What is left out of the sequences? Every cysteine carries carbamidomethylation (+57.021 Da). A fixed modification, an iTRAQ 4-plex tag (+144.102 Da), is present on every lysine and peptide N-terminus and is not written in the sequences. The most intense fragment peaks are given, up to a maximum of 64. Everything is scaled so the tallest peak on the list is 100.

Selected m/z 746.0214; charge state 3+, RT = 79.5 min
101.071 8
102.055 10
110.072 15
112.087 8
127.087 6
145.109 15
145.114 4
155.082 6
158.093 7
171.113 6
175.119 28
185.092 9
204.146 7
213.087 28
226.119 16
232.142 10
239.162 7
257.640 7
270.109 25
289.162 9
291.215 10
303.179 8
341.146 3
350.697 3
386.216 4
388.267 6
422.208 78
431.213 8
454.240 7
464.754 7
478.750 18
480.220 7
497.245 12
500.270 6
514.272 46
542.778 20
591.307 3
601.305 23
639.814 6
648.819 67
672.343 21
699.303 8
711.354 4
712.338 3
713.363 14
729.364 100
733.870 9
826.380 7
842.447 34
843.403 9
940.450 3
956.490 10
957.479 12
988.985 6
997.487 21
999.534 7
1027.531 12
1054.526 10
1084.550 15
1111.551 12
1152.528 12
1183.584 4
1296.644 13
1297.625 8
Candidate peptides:
- SAAS(+79.97)REDLAGPDIGASPQGGR (more likely than not)
- S(+79.97)AASREDLAGPDIGASPQGGR (less likely)
Protein match: Ras-specific guanine nucleotide-releasing factor RalGPS2 (Ralgps2, Q9ERD6); Species: Mus musculus
Explained peaks (first sequence):
729.364  y8
422.208  b7-H3PO4^2
648.819  b12-H3PO4^2
514.272  y5
842.447  y9
213.087  int(PD)
175.119  y1
270.109  int(GPD)
601.305  y6
672.343  y7
542.778  b10-H3PO4^2
478.750  b8-H3PO4^2
226.119  int(PQ)
1084.550  b10-H3PO4
145.109  whole tag
713.363  p-H3PO4^3
497.245  y5-NH3
1027.531  b9-H3PO4
1111.551  y12
957.479  y10
232.142  b1
102.055  imm E
1054.526  y11
956.490  b8-H3PO4
733.870  b14-H3PO4^2
843.403  b7-H3PO4
289.162  y3
185.092  int(SP)
303.179  b2
112.087  imm R-NH3
101.071  imm Q
158.093  y1-NH3
204.146  a1
257.640  y5^2
155.082  int(GP)
127.087  int(GP-CO)
171.113  int(IG)
711.354  y8-H2O
591.307  b11-H3PO4^2
940.450  y10-NH3
712.338  y8-NH3
341.146  int(AGPD)

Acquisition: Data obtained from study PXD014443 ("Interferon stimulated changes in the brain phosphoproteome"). The sample material stems from Mus musculus. The proteins underwent trypsin digestion. Measurements were performed with Q Exactive as the instrument.